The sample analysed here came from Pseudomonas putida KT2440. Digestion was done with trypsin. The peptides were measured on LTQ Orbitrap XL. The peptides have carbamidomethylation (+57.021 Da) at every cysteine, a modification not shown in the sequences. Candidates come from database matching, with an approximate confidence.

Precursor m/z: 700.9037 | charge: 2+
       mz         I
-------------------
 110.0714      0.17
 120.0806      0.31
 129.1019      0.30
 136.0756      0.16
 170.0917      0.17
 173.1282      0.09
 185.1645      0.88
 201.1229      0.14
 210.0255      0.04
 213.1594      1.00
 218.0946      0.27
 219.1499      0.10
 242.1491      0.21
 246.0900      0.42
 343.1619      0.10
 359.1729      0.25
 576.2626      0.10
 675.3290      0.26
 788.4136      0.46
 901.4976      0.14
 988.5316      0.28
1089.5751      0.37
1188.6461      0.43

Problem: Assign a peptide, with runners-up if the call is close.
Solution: IVVTSILVDDQAK
Est. probability: 0.99

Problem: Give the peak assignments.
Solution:
576.2626 → y5
675.3290 → y6 +V
788.4136 → y7 +L
901.4976 → y8 +I
988.5316 → y9 +S
1089.5751 → y10 +T
1188.6461 → y11 +V
213.1594 → b2 +IV
129.1019 → y1-H2O
201.1229 → y2-NH3
185.1645 → a2

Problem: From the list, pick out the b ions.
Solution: b2.

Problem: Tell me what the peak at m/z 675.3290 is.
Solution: m/z 675.3290 is due to y6, that is, the last 6 residues (VDDQAK), charge 1+.

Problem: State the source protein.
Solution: VOC domain-containing protein (PP_2573, Q88JS5), residues 3 to 15.